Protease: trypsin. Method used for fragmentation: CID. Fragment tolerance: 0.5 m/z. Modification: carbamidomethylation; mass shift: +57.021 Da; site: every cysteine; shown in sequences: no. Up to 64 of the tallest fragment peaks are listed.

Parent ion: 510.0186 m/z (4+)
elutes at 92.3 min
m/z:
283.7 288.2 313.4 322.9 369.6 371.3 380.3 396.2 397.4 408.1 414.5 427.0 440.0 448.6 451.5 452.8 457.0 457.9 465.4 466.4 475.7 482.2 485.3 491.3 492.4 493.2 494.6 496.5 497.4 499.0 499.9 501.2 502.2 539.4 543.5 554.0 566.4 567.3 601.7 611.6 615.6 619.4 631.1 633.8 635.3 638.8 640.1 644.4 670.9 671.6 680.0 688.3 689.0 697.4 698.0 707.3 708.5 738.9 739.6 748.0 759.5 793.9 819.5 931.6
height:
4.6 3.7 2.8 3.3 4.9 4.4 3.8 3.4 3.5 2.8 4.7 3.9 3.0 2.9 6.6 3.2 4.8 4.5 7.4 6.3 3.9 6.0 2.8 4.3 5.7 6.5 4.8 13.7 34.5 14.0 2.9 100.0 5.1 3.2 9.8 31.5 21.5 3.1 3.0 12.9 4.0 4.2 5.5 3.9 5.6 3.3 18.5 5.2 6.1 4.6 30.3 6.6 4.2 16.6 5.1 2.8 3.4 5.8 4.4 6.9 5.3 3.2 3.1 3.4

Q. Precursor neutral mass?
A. Evaluating 4 × (m/z − 1.00728) gives 2036.045 Da.

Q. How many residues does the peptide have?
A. The peptide has 18 residues.

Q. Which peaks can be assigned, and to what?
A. 497.4 [y8++], 554.0 [y9++], 680.0 [b13++], 566.4 [y4], 640.1 [y11++], 697.4 [y12++], 499.0 [y13+++], 611.6 [y10++], 543.5 [b5], 451.5 [y3], 759.5 [b7], 414.5 [b4], 931.6 [b9], 567.3 [y4 isotope], 313.4 [b3]

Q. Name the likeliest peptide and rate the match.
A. KALTETDGDIDKAIDYLR (prob. 99%)

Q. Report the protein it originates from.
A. Elongation factor Ts (tsf, A6QGF7), residues 25 to 42.